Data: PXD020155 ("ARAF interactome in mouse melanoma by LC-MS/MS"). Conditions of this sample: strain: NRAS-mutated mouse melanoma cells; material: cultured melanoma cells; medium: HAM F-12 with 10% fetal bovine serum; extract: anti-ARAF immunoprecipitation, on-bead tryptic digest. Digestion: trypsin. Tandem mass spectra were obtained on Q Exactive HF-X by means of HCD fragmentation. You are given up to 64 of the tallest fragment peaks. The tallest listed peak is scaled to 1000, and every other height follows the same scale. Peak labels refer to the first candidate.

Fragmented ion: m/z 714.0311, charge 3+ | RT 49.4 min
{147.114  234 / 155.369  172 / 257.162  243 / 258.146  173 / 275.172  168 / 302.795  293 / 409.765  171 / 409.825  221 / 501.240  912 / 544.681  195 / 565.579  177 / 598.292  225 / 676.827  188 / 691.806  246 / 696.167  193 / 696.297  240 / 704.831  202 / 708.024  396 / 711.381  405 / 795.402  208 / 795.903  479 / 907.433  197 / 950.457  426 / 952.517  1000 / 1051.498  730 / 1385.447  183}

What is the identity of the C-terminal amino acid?
Lysine (K).

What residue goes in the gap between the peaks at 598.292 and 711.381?
With a residue mass of 113.084, leucine or isoleucine (L/I) matches the gap of 113.089.

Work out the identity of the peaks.
147.114 [y1] | 257.162 [y2-H2O] | 258.146 [y2-NH3] | 275.172 [y2] | 501.240 [b4] | 598.292 [b5] | 708.024 [p-H2O³⁺] | 711.381 [b6] | 795.402 [b15²⁺] | 950.457 [y8] | 952.517 [b9] | 1051.498 [y9]

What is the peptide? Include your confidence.
RTQDPLLAGHTGLDNFEQK
Estimated confidence: confident, 99%

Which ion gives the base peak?
m/z 952.517 is b9: the first 9 residues (RTQDPLLAG), charge 1+.

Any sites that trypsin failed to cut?
Missed after R1; count 1.

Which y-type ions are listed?
y1, y2, y8 and y9.